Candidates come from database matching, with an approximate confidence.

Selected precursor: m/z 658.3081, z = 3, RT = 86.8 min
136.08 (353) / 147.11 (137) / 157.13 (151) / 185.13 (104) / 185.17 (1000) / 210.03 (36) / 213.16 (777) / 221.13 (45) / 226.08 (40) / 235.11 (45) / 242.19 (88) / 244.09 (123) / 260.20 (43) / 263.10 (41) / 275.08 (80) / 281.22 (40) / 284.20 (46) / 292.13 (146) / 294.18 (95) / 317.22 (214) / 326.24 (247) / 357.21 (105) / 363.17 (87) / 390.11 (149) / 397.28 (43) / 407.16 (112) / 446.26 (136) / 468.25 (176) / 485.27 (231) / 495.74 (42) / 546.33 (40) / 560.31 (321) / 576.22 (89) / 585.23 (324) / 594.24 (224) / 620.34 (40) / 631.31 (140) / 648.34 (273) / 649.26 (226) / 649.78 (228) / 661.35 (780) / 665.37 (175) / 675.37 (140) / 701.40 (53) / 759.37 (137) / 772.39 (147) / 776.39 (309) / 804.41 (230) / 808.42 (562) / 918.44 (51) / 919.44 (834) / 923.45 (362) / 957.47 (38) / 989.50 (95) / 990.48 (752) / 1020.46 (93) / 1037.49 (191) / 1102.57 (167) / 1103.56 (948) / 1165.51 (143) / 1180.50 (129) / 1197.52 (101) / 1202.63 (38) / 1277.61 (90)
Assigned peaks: 147.11 y1 +K, 260.20 y2 +L, 317.22 y3 +G, 446.26 y4 +E, 560.31 y5 +N, 661.35 y6 +T, 808.42 y7 +F, 923.45 y8 +D, 242.19 b2 +KI, 1165.51 b9, 1020.46 y9-H2O, 1180.50 y10-H2O, 136.08 Y immonium
Matches:
#1 KINQYQC[Carbamidomethyl]DDFTNEGLK - 99%
Modified residues: carbamidomethylation on C7 | Calculated mass: 1971.8996 Da | Share of listed intensity explained: 25% | Cleavages seen: 9 of 15 | Precursor neutral mass: 1971.902 Da | Residues whose order the peaks leave open: K1-I2, N3-D8
Another precursor seems to contribute: IVLANEEDATLK, charge 2, m/z 658.36; its peaks: 213.16 b2, 326.24 b3, 397.28 b4, 919.44 y8, 990.48 y9, 1103.56 y10, 1202.63 y11

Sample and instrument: Sample details: organism: Helicobacter pylori. The sample was digested using trypsin.